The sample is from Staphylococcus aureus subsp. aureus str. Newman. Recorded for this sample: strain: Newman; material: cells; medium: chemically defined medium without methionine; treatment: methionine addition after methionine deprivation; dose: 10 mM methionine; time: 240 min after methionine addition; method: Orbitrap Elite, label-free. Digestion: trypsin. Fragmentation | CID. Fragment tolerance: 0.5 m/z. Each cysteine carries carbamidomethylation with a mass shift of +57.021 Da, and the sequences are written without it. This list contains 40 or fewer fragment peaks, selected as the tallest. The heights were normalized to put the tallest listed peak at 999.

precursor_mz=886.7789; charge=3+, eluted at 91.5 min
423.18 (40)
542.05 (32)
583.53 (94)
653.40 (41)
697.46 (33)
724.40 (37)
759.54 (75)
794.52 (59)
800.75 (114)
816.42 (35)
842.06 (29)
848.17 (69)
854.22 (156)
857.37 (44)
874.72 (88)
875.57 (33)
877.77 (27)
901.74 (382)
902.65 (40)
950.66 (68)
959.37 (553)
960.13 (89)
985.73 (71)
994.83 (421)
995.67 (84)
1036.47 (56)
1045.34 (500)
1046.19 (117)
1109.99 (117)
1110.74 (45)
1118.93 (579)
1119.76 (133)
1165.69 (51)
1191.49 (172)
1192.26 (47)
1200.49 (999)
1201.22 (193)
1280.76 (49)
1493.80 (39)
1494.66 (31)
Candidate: VCYFTAN[Deamidated]GITHIDYKDTELLKR
P(correct): 98%
Theoretical neutral mass: 2657.3159 Da
Mass error: -0.4 ppm
Cleavages seen: 12 of 21
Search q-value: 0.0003
From protein: Small ribosomal subunit protein bS18 (rpsR, A6QE49)
Protein positions: 15-36
Taxon: Staphylococcus aureus
Observed mass: 2657.315 Da
Fragment annotation: 423.18 (b3); 583.53 (y9²⁺); 653.40 (b5-H2O); 724.40 (b6-H2O); 759.54 (y6); 800.75 (y20³⁺); 816.42 (y13²⁺); 854.22 (y21³⁺); 857.37 (b7); 874.72 (y7); 875.57 (y7+i); 901.74 (y15²⁺); 959.37 (y16²⁺); 994.83 (y17²⁺); 1045.34 (y18²⁺); 1109.99 (y19-H2O²⁺ or y19-NH3²⁺); 1118.93 (y19²⁺); 1165.69 (y9); 1191.49 (y20-H2O²⁺ or y20-NH3²⁺); 1200.49 (y20²⁺); 1280.76 (y10); 1493.80 (b13); 1494.66 (b13+i)